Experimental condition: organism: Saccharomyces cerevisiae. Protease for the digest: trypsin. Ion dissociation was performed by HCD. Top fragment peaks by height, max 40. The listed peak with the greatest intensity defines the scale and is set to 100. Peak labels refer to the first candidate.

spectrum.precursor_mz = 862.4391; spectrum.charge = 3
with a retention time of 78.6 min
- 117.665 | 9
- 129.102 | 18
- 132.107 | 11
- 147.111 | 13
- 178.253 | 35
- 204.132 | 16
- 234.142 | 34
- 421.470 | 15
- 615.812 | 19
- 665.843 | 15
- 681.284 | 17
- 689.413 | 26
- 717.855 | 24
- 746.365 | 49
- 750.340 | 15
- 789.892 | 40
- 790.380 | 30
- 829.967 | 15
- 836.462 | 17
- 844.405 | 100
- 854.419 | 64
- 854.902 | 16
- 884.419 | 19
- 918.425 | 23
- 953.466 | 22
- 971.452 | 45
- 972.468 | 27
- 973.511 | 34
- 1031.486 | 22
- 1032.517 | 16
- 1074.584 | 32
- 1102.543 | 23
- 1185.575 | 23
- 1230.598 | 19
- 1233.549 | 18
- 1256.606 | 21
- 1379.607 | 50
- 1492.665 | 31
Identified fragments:
y1: 147.111
y2: 204.132
y9: 884.419
y10: 971.452
y12: 1185.575
y13: 1256.606
b8: 918.425
b10: 1102.543
b11: 1230.598
b11^2: 615.812
y1-18: 129.102
Sequences that fit:
1. KEITTSEEIAQVATISANGDSHVGK (0.90)
Modified residues: none | Elemental formula: C108H181N31O42 | Error: -1.0 ppm | Backbone bonds with an ion: 9 of 24 | Stretches of unproven order: K1-E8, I9-A10, T14-I15, A17-V23